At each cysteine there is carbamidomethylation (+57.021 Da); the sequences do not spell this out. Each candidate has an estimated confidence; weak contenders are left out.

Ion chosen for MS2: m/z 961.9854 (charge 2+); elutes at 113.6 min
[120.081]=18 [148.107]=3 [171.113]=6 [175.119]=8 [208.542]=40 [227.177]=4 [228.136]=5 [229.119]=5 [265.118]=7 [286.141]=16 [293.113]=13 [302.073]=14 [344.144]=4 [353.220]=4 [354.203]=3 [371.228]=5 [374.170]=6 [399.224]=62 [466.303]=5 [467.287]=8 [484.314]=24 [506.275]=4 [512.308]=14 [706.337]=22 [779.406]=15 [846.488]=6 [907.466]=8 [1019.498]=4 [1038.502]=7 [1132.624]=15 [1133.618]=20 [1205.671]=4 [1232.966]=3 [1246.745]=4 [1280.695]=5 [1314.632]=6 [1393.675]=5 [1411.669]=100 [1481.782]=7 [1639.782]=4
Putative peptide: LGIDLPFEMQGSEAFIR, very high
Modified residues: none; Intensity explained: 63%; Bond coverage: 8 of 16; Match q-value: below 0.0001; Organism: Arabidopsis thaliana; Precursor neutral mass: 1921.956 Da; Order not fixed by the main ion series: L1-G2, P6-E8, G11-I16
Fragment matches: 120.08 is Imm-F; 171.11 is b2; 175.12 is y1; 229.12 is internal ID; 286.14 is internal GID; 371.23 is a4; 374.17 is internal PFE; 399.22 is b4; 484.31 is a5; 512.31 is b5; 706.34 is y12++; 779.41 is y7; 907.47 is y8; 1038.50 is y9; 1411.67 is y12; 1639.78 is y14

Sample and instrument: The sample comes from Arabidopsis thaliana. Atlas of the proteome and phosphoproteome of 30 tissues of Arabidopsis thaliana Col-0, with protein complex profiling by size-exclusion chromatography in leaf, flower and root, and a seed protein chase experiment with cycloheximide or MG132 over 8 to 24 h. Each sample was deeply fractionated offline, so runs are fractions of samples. Experimental condition: strain: Columbia-0; genotype: wild type. The digestion used trypsin. The instrument was Q Exactive HF, and the fragmentation method was HCD.